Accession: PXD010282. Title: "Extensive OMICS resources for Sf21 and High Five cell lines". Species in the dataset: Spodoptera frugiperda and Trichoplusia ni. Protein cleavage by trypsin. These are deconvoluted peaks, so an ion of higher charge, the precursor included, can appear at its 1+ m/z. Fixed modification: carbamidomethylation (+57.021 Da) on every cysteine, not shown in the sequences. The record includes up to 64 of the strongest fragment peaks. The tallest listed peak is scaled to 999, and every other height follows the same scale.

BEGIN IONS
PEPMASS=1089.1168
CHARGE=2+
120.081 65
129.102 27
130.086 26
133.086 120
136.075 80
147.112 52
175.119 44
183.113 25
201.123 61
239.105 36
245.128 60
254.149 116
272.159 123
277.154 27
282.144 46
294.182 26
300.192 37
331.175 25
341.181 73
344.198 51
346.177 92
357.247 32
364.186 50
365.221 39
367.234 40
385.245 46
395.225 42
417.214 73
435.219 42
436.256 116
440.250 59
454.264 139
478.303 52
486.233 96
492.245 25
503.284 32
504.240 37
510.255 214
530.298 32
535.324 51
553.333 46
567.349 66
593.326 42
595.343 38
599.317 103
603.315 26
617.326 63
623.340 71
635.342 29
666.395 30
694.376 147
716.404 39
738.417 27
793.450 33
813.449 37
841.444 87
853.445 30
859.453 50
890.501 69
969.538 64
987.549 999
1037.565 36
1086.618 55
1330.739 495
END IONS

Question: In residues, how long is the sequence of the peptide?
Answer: Length: 20 residues.

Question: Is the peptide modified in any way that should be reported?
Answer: None to report.

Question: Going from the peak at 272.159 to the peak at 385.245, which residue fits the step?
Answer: Spacing 113.086 -> leucine or isoleucine (L/I), residue mass 113.084.

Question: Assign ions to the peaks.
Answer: 147.11 (y1), 294.18 (y2), 365.22 (y3), 478.30 (y4), 593.33 (y5), 793.45 (y7), 890.50 (y8), 987.55 (y9), 1086.62 (y10), 1330.74 (y12), 201.12 (b2), 272.16 (b3), 385.25 (b4), 635.34 (b6), 129.10 (y1-H2O), 130.09 (y1-NH3), 277.15 (y2-NH3), 969.54 (y9-H2O), 183.11 (b2-H2O), 254.15 (b3-H2O), 367.23 (b4-H2O), 530.30 (b5-H2O), 617.33 (b6-H2O), 357.25 (a4), 245.13 (int. PF), 282.14 (int. PPS), 300.19 (int. SLV), 344.20 (int. VPF), 346.18 (int. LYS-H2O), 364.19 (int. LYS), 510.26 (int. PPSLD), 623.34 (int. PPSLDL), 120.08 (imm(F)), 136.08 (imm(Y))

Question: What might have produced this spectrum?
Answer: {"LSALYSLVPFVPPSLDLAFK": "secure"}